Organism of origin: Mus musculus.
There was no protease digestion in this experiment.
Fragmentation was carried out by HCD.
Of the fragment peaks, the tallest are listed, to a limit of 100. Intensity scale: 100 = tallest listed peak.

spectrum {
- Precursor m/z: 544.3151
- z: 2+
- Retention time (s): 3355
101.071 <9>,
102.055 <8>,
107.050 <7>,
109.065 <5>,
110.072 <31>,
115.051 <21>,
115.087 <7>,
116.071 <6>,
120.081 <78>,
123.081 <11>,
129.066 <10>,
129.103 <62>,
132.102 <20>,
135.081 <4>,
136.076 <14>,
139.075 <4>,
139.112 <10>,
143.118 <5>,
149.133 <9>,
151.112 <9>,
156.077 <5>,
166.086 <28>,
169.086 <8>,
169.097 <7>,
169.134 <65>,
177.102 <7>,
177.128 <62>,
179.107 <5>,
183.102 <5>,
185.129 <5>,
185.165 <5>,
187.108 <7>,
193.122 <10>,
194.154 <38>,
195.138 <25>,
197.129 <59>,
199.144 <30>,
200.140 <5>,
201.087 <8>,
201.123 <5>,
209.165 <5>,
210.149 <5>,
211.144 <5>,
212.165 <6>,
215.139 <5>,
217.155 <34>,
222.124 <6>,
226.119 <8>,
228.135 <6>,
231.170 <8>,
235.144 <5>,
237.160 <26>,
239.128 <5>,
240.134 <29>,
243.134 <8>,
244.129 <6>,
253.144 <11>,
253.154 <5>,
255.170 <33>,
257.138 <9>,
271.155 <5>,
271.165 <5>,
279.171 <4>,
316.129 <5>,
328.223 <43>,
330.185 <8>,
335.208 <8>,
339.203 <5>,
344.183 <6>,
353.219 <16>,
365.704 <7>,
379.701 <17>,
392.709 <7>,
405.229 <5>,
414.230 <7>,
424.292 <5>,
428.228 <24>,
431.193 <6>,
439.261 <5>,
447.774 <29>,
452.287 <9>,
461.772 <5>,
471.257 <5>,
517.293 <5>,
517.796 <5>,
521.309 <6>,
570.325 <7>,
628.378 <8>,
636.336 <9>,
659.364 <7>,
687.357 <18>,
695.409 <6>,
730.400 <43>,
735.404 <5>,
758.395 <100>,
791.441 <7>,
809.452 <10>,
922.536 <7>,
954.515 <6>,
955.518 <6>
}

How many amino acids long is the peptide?
It contains 9 residues.

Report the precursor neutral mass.
Result 1086.616 Da; calc: (m/z − 1.00728) × 2.

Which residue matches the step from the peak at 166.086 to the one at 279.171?
They sit 113.085 apart, and that matches leucine or isoleucine (L/I) (residue mass 113.084).

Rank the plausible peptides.
[-17.0265]-QKLVDKNIF (0.99)

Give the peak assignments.
immonium Q = 101.071, immonium F = 120.081, y1 = 166.086, b2-H2O = 222.124, b2 = 240.134, y2 = 279.171, b3-H2O = 335.208, b6-H2O++ = 339.203, b3 = 353.219, b7++ = 405.229, a4 = 424.292, b4 = 452.287, b8++ = 461.772, y4 = 521.309, y5 = 636.336, b6 = 695.409, y6 = 735.404, b7-H2O = 791.441, b7 = 809.452, b8 = 922.536

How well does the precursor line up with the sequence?
The expected m/z is 544.3109, making the error +7.6 ppm.

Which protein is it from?
Cathepsin D (Ctsd, P18242), residues 219 to 227; it is shared, with other genes numbering 1.

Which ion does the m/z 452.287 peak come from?
The peak at m/z 452.287 comes from b4, that is, the first 4 residues (QKLV), charge 1+.